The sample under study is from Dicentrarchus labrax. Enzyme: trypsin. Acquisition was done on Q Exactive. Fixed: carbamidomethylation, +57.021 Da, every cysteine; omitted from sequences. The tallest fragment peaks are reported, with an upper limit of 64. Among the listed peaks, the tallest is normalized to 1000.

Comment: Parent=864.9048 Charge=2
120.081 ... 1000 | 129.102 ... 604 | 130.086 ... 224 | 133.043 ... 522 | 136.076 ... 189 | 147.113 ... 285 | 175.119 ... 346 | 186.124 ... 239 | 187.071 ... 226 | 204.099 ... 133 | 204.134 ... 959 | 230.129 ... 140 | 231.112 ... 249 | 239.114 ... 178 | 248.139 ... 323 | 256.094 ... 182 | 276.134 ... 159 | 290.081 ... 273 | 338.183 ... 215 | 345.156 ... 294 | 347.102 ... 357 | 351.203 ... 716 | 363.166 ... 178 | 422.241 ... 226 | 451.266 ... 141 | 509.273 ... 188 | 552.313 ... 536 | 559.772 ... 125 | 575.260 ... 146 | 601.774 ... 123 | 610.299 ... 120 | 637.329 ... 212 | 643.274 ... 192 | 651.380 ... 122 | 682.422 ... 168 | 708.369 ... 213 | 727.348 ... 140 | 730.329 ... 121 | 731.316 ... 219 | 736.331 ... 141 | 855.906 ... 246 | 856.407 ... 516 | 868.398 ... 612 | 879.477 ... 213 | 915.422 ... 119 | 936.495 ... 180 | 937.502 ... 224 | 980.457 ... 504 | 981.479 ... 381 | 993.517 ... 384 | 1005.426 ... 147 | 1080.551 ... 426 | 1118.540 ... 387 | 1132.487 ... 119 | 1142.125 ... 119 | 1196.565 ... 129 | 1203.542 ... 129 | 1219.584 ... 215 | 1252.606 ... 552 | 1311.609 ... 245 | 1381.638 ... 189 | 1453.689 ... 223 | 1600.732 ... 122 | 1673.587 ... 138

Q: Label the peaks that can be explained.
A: [(120.081, "immonium F"), (129.102, "y1-H2O"), (130.086, "y1-NH3"), (133.043, "immonium C(cam)"), (147.113, "y1"), (186.124, "y2-H2O"), (204.134, "y2"), (239.114, "internal TH"), (248.139, "a2"), (276.134, "b2"), (345.156, "b3-H2O"), (351.203, "y3"), (363.166, "b3"), (422.241, "y4"), (509.273, "y5"), (559.772, "y11++"), (575.260, "b10++"), (601.774, "b11-H2O++"), (610.299, "y12++"), (637.329, "y7"), (708.369, "y8"), (727.348, "y14++"), (730.329, "b6-H2O"), (731.316, "b6-NH3"), (855.906, "parent-H2O++"), (868.398, "y9"), (981.479, "y10"), (1118.540, "y11"), (1132.487, "b10-NH3"), (1219.584, "y12"), (1453.689, "y14")]

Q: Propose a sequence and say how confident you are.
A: QFSFTHICAGASAFGK, probability 0.90